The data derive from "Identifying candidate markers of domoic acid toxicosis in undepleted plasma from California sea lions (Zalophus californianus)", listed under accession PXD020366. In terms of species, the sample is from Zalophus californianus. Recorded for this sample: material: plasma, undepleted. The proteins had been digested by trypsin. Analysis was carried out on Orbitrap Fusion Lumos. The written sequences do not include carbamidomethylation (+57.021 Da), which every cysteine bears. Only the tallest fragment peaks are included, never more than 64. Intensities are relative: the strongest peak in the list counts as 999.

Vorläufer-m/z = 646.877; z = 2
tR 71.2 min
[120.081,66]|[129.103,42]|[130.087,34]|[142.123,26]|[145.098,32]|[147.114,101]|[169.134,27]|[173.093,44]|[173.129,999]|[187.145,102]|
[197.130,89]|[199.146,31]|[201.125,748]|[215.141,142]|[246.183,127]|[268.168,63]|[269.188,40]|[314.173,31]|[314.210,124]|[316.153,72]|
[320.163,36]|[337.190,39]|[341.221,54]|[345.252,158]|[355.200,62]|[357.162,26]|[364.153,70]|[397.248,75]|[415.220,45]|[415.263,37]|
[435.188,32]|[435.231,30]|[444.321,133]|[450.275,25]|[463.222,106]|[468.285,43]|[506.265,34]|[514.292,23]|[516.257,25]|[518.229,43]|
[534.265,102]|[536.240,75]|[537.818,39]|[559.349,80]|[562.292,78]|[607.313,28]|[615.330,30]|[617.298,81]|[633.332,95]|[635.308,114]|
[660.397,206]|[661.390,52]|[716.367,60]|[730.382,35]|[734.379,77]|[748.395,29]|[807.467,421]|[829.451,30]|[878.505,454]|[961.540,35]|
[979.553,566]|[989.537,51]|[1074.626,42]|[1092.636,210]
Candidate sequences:
1. SLLTAFTDVVVK (confidence 0.99)
Calculated monoisotopic mass: 1291.7388 Da; Backbone bonds with an ion: 10 of 11; Protein's organism: Zalophus californianus; Measured neutral mass: 1291.739 Da; Order taken from the database: S1-L2
Matched peaks: 120.081 = immonium F | 129.103 = y1-H2O | 130.087 = y1-NH3 | 145.098 = internal-TA-CO | 147.114 = y1 | 173.093 = internal-TA | 173.129 = a2 | 187.145 = internal-LT-CO | 197.130 = internal-LT-H2O | 199.146 = internal-VV | 201.125 = b2 | 215.141 = internal-LT | 246.183 = y2 | 314.173 = internal-DVV | 314.210 = b3 | 316.153 = internal-TDV | 320.163 = internal-TAF | 345.252 = y3 | 364.153 = internal-FTD | 397.248 = b4-H2O | 415.220 = internal-TDVV | 435.188 = internal-AFTD | 444.321 = y4 | 463.222 = internal-FTDV | 468.285 = b5-H2O | 537.818 = y10-H2O^2 | 559.349 = y5 | 660.397 = y6 | 807.467 = y7 | 878.505 = y8 | 961.540 = y9-H2O | 979.553 = y9 | 1074.626 = y10-H2O | 1092.636 = y10